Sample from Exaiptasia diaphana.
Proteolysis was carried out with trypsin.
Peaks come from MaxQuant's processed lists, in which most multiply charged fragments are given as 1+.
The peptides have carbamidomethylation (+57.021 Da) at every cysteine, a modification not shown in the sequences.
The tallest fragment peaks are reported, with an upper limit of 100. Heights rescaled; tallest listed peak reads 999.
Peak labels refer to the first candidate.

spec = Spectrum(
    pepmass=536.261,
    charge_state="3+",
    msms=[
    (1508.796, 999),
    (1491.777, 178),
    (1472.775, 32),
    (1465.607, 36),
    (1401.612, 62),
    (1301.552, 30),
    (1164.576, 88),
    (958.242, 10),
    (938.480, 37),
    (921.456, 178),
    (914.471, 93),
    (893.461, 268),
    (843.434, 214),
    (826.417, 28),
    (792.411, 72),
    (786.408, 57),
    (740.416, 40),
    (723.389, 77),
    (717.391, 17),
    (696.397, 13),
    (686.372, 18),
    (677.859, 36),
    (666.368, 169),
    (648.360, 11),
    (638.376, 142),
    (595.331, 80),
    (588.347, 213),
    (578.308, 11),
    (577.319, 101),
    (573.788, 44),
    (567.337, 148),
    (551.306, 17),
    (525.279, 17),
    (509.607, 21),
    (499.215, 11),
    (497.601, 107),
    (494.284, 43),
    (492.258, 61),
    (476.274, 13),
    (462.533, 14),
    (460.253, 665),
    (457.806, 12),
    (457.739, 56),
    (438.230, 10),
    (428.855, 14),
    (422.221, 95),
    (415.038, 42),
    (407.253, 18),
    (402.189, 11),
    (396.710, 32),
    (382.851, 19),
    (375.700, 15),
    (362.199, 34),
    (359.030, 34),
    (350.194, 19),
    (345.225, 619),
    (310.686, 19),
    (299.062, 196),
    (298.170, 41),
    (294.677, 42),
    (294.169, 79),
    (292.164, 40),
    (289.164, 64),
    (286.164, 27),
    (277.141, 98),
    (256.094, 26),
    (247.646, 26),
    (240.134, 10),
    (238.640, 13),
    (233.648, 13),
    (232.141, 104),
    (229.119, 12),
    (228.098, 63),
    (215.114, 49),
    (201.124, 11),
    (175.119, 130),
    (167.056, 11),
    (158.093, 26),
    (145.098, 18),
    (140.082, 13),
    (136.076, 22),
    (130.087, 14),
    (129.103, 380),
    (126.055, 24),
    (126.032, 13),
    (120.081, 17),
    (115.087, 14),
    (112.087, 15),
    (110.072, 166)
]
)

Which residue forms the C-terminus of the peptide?
The residue is arginine (R).

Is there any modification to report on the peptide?
Yes. Modification entry: phosphorylation on S8.

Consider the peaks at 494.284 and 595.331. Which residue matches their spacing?
The distance between the peaks is 101.047, which fits the residue mass of threonine (T), 101.048.

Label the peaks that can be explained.
y4+: 460.25
y3+: 345.23
y8-H3PO4+: 843.43
y5+: 588.35
b9-H3PO4+: 921.46
b6+: 666.37
immonium H: 110.07
a5+: 567.34
a6+: 638.38
y1+: 175.12
y2+: 232.14
b5-H2O+: 577.32
b2-NH3+: 277.14
y8-H3PO4++: 422.22
y9-H3PO4+: 914.47
b11-H3PO4+: 1164.58
b5+: 595.33
b2+: 294.17
b7+: 723.39
b8-H3PO4+: 792.41
b5-H2O++: 289.16
y7-H3PO4+: 786.41
y9-H3PO4++: 457.74
y2-NH3+: 215.11
b4+: 494.28
y5++: 294.68
b5++: 298.17
b7++: 362.20
b8-H3PO4++: 396.71
y5-NH3++: 286.16
y1-NH3+: 158.09
b4++: 247.65
y6-H2O++: 350.19
b3+: 407.25
y13-H3PO4++: 686.37
y6+: 717.39
b10-H3PO4++: 525.28
immonium R-NH3: 112.09
b4-H2O++: 238.64
b4-H2O+: 476.27
internal DL: 229.12
internal LS: 201.12
b5-NH3+: 578.31
b6-H2O+: 648.36

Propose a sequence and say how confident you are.
HRLSTAGS(+79.97)EKDLGR
Estimated probability: 0.99

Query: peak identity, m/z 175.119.
m/z 175.119 is due to y1+, that is, the last residue (R), charge 1+.

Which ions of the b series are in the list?
b2, b3, b4, b5, b6 and b7.